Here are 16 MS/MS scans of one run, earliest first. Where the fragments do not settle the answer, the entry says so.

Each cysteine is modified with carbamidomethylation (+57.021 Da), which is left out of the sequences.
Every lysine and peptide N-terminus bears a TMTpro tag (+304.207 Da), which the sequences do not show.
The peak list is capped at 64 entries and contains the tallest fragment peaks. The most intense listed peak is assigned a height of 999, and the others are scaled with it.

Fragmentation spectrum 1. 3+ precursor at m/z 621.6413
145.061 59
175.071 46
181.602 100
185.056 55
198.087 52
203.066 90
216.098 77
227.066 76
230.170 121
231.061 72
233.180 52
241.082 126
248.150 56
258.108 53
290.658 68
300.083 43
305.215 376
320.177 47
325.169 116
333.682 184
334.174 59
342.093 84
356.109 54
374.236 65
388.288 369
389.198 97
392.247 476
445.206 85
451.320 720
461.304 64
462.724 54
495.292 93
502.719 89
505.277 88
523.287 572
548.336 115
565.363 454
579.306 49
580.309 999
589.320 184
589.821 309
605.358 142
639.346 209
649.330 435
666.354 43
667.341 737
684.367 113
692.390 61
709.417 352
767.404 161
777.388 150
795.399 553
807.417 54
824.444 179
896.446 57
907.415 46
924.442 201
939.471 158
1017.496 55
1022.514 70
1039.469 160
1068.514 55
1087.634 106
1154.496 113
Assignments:
145.061 GS internal
175.071 DS-CO internal
185.056 DS-H2O internal
198.087 SQ-H2O internal
203.066 DS internal
216.098 SQ internal
231.061 DD internal
258.108 QE internal
305.215 tag ion
392.247 b1+
451.320 y1+
495.292 a2+
505.277 b2-H2O+
523.287 b2+
548.336 y2-NH3+
565.363 y2+
580.309 b3+
605.358 y3-NH3+
639.346 a4+
649.330 b4-H2O+
667.341 b4+
692.390 y4-NH3+
709.417 y4+
767.404 a5+
777.388 b5-H2O+
795.399 b5+
807.417 y5-NH3+
824.444 y5+
896.446 a6+
907.415 b6-NH3+
924.442 b6+
939.471 y6+
1039.469 b7+
1068.514 y7+
1154.496 b8+
Best match: SMGSQEDDSGNK
Certainty: high
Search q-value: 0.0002
Source protein: COP9 signalosome complex subunit 3 (Cops3, O88543)
Residues: 407-418
Protein's organism: Mus musculus
Precursor neutral mass: 1861.902 Da

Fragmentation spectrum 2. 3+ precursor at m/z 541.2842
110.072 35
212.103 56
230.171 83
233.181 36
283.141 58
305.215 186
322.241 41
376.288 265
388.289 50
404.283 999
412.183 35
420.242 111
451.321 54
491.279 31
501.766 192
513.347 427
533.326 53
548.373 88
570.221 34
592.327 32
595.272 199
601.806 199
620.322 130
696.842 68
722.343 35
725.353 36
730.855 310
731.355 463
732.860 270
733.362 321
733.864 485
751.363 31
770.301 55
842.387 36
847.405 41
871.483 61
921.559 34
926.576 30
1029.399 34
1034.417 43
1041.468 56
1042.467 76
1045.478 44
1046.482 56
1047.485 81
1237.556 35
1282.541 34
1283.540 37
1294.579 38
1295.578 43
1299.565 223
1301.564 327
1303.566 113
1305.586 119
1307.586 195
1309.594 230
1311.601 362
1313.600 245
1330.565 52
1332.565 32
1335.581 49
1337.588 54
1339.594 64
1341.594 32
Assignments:
305.215 tag ion
420.242 b1+
451.321 y1+
491.279 b2+
501.766 y6++
592.327 a3+
601.806 y8++
620.322 b3+
751.363 b4+
871.483 y5+
Best match: DAEMPATEK and a sodium ion in place of a proton (+21.982 Da), position not fixed by the fragments
Certainty: very low
Precursor neutral mass: 1620.831 Da

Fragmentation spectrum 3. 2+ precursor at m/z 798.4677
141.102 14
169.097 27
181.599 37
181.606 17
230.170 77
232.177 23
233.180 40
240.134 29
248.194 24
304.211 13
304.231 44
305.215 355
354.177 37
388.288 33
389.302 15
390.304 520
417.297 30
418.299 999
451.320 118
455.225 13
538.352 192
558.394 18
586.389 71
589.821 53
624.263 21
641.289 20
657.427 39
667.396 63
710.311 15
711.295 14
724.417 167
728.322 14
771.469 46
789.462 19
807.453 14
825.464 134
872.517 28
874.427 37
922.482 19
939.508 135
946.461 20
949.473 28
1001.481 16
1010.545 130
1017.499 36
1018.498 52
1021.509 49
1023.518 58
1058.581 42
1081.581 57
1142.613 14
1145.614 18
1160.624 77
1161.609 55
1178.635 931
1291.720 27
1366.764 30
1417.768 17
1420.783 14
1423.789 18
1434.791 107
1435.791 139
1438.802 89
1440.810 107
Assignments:
141.102 PA-CO internal
169.097 PA internal
240.134 PAA internal
305.215 tag ion
354.177 PAAN internal
390.304 a1+
418.299 b1+
451.320 y1+
455.225 PAANT internal
538.352 y2+
558.394 a3+
586.389 b3+
589.821 y9++
657.427 b4+
667.396 y3+
724.417 y4+
771.469 b5+
789.462 p-H2O++
807.453 y5-H2O+
825.464 y5+
872.517 b6+
922.482 y6-NH3+
939.508 y6+
1010.545 y7+
1058.581 b8+
1081.581 y8+
1145.614 b9+
1160.624 y9-H2O+
1161.609 y9-NH3+
1178.635 y9+
Best match: IPAANTGESK
Certainty: high
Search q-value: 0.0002
Source protein: 14-3-3 protein epsilon (Ywhae, P62259)
Residues: 109-118
Protein's organism: Mus musculus
Precursor neutral mass: 1594.921 Da

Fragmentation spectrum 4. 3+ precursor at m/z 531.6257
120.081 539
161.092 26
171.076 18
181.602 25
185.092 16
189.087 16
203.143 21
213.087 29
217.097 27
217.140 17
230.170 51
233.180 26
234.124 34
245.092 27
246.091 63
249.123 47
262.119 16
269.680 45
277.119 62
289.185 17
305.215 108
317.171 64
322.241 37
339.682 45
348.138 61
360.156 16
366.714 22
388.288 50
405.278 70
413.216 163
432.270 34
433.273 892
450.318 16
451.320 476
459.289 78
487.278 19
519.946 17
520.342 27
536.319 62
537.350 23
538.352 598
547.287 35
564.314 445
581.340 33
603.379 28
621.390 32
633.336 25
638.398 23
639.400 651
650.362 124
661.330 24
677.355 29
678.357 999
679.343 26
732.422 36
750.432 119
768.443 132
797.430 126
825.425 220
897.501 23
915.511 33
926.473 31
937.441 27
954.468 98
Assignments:
120.081 Imm-F
161.092 TS-CO internal
171.076 TS-H2O internal
189.087 TS internal
234.124 NF-CO internal
246.091 MN internal
249.123 FE-CO internal
262.119 NF internal
269.680 y2++
277.119 FE internal
305.215 tag ion
405.278 a1+
433.273 b1+
451.320 y1+
520.342 y2-H2O+
536.319 a2+
538.352 y2+
547.287 b2-NH3+
564.314 b2+
621.390 y3-H2O+
639.400 y3+
650.362 a3+
661.330 b3-NH3+
678.357 b3+
750.432 y4-H2O+
768.443 y4+
797.430 a4+
825.425 b4+
897.501 y5-H2O+
915.511 y5+
926.473 a5+
937.441 b5-NH3+
954.468 b5+
Best match: QMNFETSK
Certainty: high
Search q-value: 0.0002
Source protein: Non-selective voltage-gated ion channel VDAC1 (Vdac1, Q60932)
Residues: 167-174
Protein's organism: Mus musculus
Precursor neutral mass: 1591.855 Da

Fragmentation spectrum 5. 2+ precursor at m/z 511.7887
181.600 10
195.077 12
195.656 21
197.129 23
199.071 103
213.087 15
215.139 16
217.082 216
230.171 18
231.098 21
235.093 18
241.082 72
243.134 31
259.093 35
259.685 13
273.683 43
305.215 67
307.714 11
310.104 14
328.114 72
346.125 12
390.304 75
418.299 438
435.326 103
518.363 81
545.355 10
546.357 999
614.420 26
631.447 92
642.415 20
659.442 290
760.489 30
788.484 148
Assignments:
215.139 LE-CO internal
217.082 y2-H2O+
231.098 EE-CO internal
235.093 y2+
241.082 EE-H2O internal
243.134 LE internal
259.093 EE internal
305.215 tag ion
346.125 y3-H2O+
518.363 a3+
546.357 b3+
631.447 a4+
659.442 b4+
760.489 a5+
788.484 b5+
Best match: ALGLEES
Certainty: medium
Precursor neutral mass: 1021.563 Da

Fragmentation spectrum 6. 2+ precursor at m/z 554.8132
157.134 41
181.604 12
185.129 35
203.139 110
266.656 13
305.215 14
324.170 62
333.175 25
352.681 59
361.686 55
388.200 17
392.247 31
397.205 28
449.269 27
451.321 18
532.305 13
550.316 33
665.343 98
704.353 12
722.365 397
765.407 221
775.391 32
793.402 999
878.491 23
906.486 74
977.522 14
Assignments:
185.129 y2-H2O+
203.139 y2+
305.215 tag ion
392.247 b1+
449.269 b2+
532.305 b3-H2O+
550.316 b3+
665.343 b4+
704.353 b5-H2O+
722.365 b5+
765.407 a6+
775.391 b6-H2O+
793.402 b6+
878.491 a7+
906.486 b7+
977.522 b8+
Best match: SGTDGAIAL
Certainty: high
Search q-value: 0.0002
Source protein: Xaa-Pro aminopeptidase 3 (Xpnpep3, B7ZMP1)
Residues: 168-176
Protein's organism: Mus musculus
Precursor neutral mass: 1107.612 Da

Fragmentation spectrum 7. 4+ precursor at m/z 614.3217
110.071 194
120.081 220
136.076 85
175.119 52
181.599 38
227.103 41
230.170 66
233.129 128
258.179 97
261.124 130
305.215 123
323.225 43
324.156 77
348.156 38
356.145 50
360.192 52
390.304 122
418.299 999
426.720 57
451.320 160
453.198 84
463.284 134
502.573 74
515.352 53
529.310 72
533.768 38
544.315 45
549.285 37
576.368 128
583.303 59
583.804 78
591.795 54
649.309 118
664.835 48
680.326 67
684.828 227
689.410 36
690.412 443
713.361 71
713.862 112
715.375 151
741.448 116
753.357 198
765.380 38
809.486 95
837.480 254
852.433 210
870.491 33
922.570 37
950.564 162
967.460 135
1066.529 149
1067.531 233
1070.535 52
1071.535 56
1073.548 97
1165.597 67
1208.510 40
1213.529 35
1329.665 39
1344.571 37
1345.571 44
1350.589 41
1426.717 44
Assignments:
110.071 Imm-H
136.076 Imm-Y
175.119 y1+
305.215 tag ion
324.156 PPE internal
348.156 SPY internal
356.145 PEE internal
360.192 PYV internal
390.304 a1+
418.299 b1+
426.720 y8++
453.198 PPEE internal
515.352 b2+
529.310 y5+
533.768 y10++
583.303 y11++
583.804 y11++ iso1
664.835 y12++
713.361 y13++
713.862 y13++ iso1
715.375 y7+
741.448 b4+
852.433 y8+
870.491 b5+
967.460 y9+
1066.529 y10+
1067.531 y10+ iso1
1165.597 y11+
Best match: LPPEEASPYVVDHGESGPLR as its M+1 isotope
Certainty: high
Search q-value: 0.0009
Source protein: SEC24 homolog C, COPII coat complex component (Sec24c, G3X972)
Residues: 407-426
Protein's organism: Mus musculus
Precursor neutral mass: 2453.258 Da (M+1 peak)

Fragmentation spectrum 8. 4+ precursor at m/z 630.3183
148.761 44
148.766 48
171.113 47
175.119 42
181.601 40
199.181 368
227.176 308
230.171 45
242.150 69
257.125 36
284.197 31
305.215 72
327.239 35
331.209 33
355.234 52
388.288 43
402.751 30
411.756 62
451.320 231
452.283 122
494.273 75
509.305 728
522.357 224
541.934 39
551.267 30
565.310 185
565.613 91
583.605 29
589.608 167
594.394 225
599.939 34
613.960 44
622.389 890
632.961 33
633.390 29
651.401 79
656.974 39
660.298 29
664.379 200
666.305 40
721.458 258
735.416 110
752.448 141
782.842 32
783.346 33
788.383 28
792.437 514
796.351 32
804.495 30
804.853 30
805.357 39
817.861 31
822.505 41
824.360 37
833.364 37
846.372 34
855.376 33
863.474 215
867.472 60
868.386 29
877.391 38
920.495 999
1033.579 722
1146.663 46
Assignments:
305.215 tag ion
451.320 y1+
452.283 b1+
509.305 b2+
522.357 y2+
594.394 a3+
622.389 b3+
633.390 y3-H2O+
651.401 y3+
721.458 b4+
735.416 y4-NH3+
752.448 y4+
796.351 y13-H2O++
804.495 b5-H2O+
805.357 y13++
822.505 b5+
867.472 y5+
Best match: FGIVTSSAGTGTTEDTEAK and a calcium ion in place of two protons (+37.947 Da), position not fixed by the fragments
Certainty: fairly high
Source protein: SAP domain-containing ribonucleoprotein (Sarnp, Q9D1J3)
Residues: 181-199
Protein's organism: Mus musculus
Precursor neutral mass: 2517.244 Da

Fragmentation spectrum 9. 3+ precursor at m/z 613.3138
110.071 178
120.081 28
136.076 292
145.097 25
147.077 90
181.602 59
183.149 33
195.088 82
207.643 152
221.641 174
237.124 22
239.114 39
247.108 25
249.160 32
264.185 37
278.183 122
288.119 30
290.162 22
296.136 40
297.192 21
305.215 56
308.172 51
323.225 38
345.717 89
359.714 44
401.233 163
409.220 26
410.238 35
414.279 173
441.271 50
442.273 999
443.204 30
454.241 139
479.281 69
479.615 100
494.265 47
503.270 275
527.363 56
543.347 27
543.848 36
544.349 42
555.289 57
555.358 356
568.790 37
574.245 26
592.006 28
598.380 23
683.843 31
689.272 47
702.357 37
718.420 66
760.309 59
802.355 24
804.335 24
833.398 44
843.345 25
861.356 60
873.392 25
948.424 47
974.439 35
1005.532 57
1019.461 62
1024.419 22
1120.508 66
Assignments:
110.071 Imm-H
120.081 Imm-F
136.076 Imm-Y
147.077 y1+
195.088 HG internal
221.641 b1++
239.114 TH internal
278.183 b2++
288.119 TAD internal
296.136 THG internal
305.215 tag ion
308.172 HGI internal
359.714 b3++
401.233 b4-H2O++
409.220 THGI internal
410.238 b4++
414.279 a1+
442.273 b1+
443.204 FTHG internal
454.241 y4+
494.265 b6-H2O++
503.270 b6++
527.363 a2+
555.289 y5+
555.358 b2+
568.790 b7++
683.843 b9-H2O++
702.357 y6+
718.420 b3+
833.398 y7+
948.424 y8+
1005.532 b6+
1019.461 y9+
1120.508 y10+
Best match: HLYTADMFTHGIQ
Certainty: high
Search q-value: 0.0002
Source protein: Thioredoxin domain-containing protein 5 (Txndc5, Q91W90)
Residues: 50-62
Protein's organism: Mus musculus
Precursor neutral mass: 1836.920 Da

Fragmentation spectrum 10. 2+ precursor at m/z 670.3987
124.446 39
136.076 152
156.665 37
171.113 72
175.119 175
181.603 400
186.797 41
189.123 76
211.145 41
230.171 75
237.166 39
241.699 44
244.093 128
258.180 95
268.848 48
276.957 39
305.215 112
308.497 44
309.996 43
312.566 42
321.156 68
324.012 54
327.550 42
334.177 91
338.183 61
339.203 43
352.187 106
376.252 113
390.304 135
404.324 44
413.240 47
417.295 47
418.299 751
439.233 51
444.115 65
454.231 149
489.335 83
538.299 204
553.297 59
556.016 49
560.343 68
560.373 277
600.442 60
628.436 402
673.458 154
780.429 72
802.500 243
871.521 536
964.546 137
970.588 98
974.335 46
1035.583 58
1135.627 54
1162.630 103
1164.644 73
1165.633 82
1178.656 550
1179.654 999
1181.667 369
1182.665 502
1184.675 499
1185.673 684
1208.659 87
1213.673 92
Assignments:
136.076 Imm-Y
175.119 y1+
305.215 tag ion
321.156 y2-NH3+
334.177 y5++
338.183 y2+
376.252 b1+
439.233 y3+
489.335 b2+
538.299 y4+
560.373 b3+
673.458 b4+
780.429 y6+
802.500 b5+
964.546 y8+
Best match: ALALEVTYR
Certainty: high
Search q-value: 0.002
Source protein: ATP synthase peripheral stalk subunit b, mitochondrial (Atp5pb, Q9CQQ7)
Residues: 175-183
Protein's organism: Mus musculus
Precursor neutral mass: 1338.783 Da

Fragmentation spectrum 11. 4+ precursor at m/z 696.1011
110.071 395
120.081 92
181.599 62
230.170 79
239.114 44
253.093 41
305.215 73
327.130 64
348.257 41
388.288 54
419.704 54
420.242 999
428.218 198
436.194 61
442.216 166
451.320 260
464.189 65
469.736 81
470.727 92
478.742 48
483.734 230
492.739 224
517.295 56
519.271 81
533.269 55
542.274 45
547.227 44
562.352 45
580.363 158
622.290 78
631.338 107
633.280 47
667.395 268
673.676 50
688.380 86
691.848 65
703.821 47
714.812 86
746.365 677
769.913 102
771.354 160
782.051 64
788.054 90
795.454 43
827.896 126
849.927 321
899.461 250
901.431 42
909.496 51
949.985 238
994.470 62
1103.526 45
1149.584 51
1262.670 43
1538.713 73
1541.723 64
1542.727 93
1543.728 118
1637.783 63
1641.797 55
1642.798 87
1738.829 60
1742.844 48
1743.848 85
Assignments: -
Best match: unidentified
Precursor neutral mass: 2780.375 Da

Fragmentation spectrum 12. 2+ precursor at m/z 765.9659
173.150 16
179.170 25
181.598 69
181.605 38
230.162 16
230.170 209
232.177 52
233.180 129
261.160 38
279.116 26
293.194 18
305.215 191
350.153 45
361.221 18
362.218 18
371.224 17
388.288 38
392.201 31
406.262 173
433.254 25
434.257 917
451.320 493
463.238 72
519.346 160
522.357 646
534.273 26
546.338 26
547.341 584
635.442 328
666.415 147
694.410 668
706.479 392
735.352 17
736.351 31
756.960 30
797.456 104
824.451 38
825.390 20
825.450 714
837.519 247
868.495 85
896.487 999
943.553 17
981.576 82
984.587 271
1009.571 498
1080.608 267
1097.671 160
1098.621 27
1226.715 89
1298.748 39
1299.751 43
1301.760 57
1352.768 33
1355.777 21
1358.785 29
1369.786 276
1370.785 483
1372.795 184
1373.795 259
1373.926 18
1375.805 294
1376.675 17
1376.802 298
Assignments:
261.160 IF internal
279.116 FM internal
305.215 tag ion
350.153 FMA internal
392.201 IFM internal
406.262 a1+
434.257 b1+
451.320 y1+
463.238 IFMA internal
519.346 a2+
522.357 y2+
547.341 b2+
635.442 y3+
666.415 a3+
694.410 b3+
706.479 y4+
756.960 p-H2O++
797.456 a4+
825.450 b4+
837.519 y5+
868.495 a5+
896.487 b5+
981.576 a6+
984.587 y6+
1009.571 b6+
1080.608 b7+
1097.671 y7+
Best match: EIFMAIAK
Certainty: high
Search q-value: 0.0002
Precursor neutral mass: 1529.917 Da

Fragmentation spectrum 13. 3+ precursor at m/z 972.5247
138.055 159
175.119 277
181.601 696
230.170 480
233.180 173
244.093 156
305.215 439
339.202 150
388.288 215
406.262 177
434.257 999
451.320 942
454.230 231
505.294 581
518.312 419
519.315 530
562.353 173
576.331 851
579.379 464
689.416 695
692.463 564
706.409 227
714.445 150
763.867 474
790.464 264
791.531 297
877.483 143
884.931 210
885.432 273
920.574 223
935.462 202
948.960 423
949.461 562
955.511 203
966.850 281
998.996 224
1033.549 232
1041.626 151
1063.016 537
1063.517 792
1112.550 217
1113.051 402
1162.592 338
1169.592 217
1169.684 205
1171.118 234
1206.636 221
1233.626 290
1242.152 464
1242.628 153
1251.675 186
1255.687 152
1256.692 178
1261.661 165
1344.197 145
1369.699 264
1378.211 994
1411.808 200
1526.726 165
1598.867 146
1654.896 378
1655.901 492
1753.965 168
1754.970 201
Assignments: -
Best match: unknown
Precursor neutral mass: 2914.552 Da

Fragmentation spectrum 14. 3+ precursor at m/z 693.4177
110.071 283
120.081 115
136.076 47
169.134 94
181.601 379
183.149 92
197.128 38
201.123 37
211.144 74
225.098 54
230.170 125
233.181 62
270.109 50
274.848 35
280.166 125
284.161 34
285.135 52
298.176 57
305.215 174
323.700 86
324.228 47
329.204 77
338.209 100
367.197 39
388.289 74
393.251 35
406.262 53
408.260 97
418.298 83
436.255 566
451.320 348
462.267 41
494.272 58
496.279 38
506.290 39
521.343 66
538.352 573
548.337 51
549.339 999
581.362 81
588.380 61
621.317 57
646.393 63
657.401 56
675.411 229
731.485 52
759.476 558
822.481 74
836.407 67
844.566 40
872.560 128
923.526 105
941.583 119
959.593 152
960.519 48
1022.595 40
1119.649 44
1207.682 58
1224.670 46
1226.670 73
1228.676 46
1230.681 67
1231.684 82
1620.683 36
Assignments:
110.071 Imm-H
120.081 Imm-F
169.134 PV-CO internal
183.149 LP-CO internal
197.128 PV internal
201.123 LS internal
211.144 LP internal
225.098 HS internal
280.166 LSP-H2O internal
284.161 SPV internal
285.135 FH internal
298.176 LSP internal
305.215 tag ion
324.228 LPL internal
329.204 y3-H2O++
338.209 y3++
408.260 a1+
436.255 b1+
451.320 y1+
462.267 y5++
521.343 a2+
538.352 y2+
548.337 y12+++
549.339 b2+
646.393 b3+
657.401 y3-H2O+
675.411 y3+
731.485 a4+
759.476 b4+
822.481 y4+
844.566 a5+
872.560 b5+
923.526 y5+
941.583 b6-H2O+
959.593 b6+
1022.595 y6+
1119.649 y7+
Best match: MLPLLSPVTFHSK
Certainty: high
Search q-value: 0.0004
Source protein: Cdc42 effector protein 3 (Cdc42ep3, Q9CQC5)
Residues: 119-131
Protein's organism: Mus musculus
Precursor neutral mass: 2077.231 Da

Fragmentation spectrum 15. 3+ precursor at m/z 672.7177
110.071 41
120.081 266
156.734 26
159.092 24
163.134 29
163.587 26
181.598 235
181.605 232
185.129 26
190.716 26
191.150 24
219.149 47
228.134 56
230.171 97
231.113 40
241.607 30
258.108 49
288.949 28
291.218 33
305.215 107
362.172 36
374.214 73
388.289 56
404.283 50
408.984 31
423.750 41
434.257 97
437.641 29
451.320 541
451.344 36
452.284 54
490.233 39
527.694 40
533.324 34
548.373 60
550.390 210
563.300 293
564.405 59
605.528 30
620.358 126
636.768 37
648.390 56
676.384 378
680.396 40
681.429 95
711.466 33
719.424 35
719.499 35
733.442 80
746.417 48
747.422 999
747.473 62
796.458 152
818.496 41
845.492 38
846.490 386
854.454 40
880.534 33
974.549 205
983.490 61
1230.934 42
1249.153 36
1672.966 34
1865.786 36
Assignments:
120.081 Imm-F
185.129 IA internal
228.134 VQ internal
305.215 tag ion
362.172 FVD internal
434.257 b1+
451.320 y1+
490.233 QFVD internal
550.390 y2+
563.300 b2+
648.390 a3+
676.384 b3+
681.429 y3+
719.424 a4+
747.422 b4+
796.458 y4+
818.496 a5+
846.490 b5+
974.549 b6+
Best match: EEIAVQFVDMVK
Certainty: high
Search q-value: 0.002
Source protein: D-3-phosphoglycerate dehydrogenase (Phgdh, Q61753)
Residues: 297-308
Protein's organism: Mus musculus
Precursor neutral mass: 2015.131 Da

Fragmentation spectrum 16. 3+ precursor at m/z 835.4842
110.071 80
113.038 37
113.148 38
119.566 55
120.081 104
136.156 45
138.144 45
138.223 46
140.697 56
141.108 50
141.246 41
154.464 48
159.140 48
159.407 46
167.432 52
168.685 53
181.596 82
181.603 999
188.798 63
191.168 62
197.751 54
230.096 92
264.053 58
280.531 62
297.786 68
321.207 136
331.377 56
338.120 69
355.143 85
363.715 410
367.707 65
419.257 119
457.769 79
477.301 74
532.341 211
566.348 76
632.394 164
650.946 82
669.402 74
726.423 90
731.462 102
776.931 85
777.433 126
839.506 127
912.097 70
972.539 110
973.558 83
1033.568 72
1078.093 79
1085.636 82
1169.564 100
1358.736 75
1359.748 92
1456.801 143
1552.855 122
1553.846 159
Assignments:
110.071 Imm-H
355.143 PPC internal
363.715 b4++
419.257 b1+
532.341 b2+
669.402 b3+
726.423 b4+
776.931 y13++
777.433 y13++ iso1
839.506 b5+
1085.636 y9+
1358.736 y11+
1359.748 y11+ iso1
1552.855 y13+
1553.846 y13+ iso1
Best match: NIHGLLPPCIISQELQVLR
Certainty: high
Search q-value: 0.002
Source protein: NADP-dependent malic enzyme (Me1, P06801)
Residues: 39-57
Protein's organism: Mus musculus
Precursor neutral mass: 2503.431 Da

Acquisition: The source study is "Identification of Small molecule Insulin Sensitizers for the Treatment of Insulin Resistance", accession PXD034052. The sample was obtained from Mus musculus. Conditions of this sample: multiplex: pooled TMTpro-16plex channels of mixed experimental conditions. Peptides were produced with trypsin as the protease. The mass spectrometer used was Orbitrap Eclipse, with HCD as the fragmentation method.